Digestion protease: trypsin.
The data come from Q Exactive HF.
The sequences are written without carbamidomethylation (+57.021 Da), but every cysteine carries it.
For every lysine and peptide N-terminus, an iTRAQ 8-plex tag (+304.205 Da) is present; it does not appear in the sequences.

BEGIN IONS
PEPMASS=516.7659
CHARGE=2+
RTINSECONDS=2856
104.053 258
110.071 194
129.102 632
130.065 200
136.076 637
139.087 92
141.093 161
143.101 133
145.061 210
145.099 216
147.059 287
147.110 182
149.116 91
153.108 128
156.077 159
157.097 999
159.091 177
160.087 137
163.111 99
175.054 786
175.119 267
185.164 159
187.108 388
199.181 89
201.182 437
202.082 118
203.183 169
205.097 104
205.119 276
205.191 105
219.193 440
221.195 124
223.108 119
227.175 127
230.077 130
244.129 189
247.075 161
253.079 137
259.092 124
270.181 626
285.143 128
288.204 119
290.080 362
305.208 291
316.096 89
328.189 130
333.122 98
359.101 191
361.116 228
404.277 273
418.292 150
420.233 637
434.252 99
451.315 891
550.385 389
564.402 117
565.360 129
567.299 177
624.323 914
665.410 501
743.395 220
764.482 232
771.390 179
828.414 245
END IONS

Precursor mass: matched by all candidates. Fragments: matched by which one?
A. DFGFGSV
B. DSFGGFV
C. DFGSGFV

DFGFGSV, listed as A.

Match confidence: strong
Fragment assignments:
205.119,y_2+
420.233,b_1+
567.299,b_2+
624.323,b_3+
771.390,b_4+
828.414,b_5+
187.108,y_2-H2O+
244.129,y_3-H2O+
743.395,a_4+
305.208,tag ion